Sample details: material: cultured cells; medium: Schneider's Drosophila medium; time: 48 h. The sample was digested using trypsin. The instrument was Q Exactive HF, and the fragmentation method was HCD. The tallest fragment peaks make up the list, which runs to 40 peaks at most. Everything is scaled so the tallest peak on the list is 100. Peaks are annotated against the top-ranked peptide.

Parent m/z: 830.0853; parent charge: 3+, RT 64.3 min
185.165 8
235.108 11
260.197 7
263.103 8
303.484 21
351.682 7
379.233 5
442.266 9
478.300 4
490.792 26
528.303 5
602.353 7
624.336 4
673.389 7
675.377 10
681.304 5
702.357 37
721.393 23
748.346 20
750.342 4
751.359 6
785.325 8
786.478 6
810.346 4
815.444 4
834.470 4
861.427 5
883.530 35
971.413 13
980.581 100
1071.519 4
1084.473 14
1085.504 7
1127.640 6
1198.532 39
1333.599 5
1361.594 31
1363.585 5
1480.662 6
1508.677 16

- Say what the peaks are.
  - y9, 980.58
- b10, 1198.53
- y8, 883.53
- b11, 1361.59
- y9++, 490.79
- b12, 1508.68
- b8, 971.41
- a2, 235.11
- y8++, 442.27
- b7, 785.33
- b2, 263.10
- y5, 602.35
- y2, 260.20
- y6, 673.39
- a12, 1480.66
- y10, 1127.64
- y7, 786.48
- b11++, 681.30
- int PPLA, 379.23
- a11, 1333.60
- int PLAVQD, 624.34

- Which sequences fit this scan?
  1. DFANAEHWLNYFPPLAVQDLK, very high, 99%

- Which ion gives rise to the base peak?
  The peak at m/z 980.581 belongs to y9, i.e. the last 9 residues (PPLAVQDLK), charge 1+.